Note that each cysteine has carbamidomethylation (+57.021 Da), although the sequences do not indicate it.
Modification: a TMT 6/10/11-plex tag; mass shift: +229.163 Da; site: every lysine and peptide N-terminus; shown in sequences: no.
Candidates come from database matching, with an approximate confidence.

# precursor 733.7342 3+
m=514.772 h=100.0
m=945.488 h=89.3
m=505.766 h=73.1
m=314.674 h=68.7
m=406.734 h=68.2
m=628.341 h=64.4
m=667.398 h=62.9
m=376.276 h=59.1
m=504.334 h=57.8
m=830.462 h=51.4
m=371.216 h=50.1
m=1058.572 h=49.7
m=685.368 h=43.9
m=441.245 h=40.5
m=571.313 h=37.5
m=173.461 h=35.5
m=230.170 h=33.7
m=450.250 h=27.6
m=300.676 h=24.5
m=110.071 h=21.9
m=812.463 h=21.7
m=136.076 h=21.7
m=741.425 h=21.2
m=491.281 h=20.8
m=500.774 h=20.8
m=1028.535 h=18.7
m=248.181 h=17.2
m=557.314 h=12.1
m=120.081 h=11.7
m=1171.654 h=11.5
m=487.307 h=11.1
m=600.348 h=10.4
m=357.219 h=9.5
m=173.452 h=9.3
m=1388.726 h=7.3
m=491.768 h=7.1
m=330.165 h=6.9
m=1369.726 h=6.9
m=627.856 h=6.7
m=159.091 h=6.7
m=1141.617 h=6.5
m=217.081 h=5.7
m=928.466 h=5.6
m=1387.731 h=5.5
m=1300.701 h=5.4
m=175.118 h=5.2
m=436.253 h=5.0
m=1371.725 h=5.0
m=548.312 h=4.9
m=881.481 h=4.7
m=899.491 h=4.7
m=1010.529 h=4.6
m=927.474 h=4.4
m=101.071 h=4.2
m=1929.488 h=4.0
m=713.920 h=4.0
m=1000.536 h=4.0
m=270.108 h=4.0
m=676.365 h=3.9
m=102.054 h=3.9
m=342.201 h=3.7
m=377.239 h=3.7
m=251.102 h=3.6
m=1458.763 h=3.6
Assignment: FGGHLASEILDYYQK (99%)
PTMs: only the fixed ones
Elemental formula: C97[13C]8H157N21[15N]2O28
Intensity explained: 88%
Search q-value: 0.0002
Species: Homo sapiens
Order not fixed by the main ion series: none
Peak labels: [(514.772, "b(8)²⁺"), (945.488, "y(5)"), (505.766, "b(8)-H2O²⁺"), (314.674, "b(4)²⁺"), (406.734, "b(6)²⁺"), (628.341, "b(4)"), (667.398, "y(3)"), (376.276, "y(1)"), (504.334, "y(2)"), (830.462, "y(4)"), (371.216, "b(5)²⁺"), (1058.572, "y(6)"), (685.368, "b(11)²⁺"), (441.245, "b(7)-H2O²⁺"), (571.313, "b(9)²⁺"), (230.170, "tag ion"), (450.250, "b(7)²⁺"), (110.071, "immonium H"), (812.463, "b(6)"), (136.076, "immonium Y"), (741.425, "b(5)"), (491.281, "b(3)"), (1028.535, "b(8)"), (120.081, "immonium F"), (1171.654, "y(7)"), (487.307, "y(2)-NH3"), (600.348, "a(4)"), (1388.726, "y(9) iso1"), (330.165, "internal SEI"), (1369.726, "b(11)"), (627.856, "b(10)²⁺"), (1141.617, "b(9)"), (217.081, "internal SE"), (928.466, "y(5)-NH3"), (1387.731, "y(9)"), (1300.701, "y(8)"), (881.481, "b(7)-H2O"), (899.491, "b(7)"), (1010.529, "b(8)-H2O"), (927.474, "y(5)-H2O"), (101.071, "immonium Q"), (1000.536, "a(8)"), (676.365, "b(11)-H2O²⁺"), (102.054, "immonium E"), (342.201, "internal ILD"), (377.239, "b(1)"), (1458.763, "y(10)")]

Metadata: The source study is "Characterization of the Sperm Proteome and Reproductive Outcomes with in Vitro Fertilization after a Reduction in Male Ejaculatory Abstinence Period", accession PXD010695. The material is from Homo sapiens. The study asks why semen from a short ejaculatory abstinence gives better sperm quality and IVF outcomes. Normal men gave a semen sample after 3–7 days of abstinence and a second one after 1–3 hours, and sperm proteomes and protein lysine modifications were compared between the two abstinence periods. Proteolytic enzyme: trypsin. Instrument: Orbitrap Fusion; fragmentation: HCD.